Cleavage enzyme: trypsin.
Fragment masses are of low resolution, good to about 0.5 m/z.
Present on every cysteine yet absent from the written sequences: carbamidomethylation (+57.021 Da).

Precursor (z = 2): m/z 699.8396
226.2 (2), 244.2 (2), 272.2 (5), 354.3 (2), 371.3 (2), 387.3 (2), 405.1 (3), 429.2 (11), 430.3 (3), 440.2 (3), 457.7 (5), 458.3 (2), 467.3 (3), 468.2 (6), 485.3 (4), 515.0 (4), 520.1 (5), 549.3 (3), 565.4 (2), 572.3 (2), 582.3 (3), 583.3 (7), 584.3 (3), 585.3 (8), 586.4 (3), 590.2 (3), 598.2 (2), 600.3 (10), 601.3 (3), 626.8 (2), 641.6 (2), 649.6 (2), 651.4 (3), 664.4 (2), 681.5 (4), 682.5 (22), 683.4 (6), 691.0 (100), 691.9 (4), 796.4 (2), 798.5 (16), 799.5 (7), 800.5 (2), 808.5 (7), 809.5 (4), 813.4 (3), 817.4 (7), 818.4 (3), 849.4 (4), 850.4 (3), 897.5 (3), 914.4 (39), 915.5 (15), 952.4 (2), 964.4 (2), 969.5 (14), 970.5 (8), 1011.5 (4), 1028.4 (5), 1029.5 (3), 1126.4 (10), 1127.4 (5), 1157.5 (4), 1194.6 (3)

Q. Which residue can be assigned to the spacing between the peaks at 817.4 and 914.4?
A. The observed gap, 97.0, agrees with the residue mass of proline (P), 97.1.

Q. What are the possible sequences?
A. QLENPPSLDEEK (confidence 0.99)

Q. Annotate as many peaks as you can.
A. precursor-H2O++ 691.0, y8 914.4, y8 M+1 915.5, y7 817.4, b4-NH3 468.2, y9 1028.4, y8++ 457.7, y4 520.1, y10 1157.5, b4 485.3, y9-NH3 1011.5, y9 M+1 1029.5, b4-H2O 467.3, y7 M+1 818.4, b5 582.3, y3 405.1, b3 371.3

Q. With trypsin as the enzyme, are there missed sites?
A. None were missed.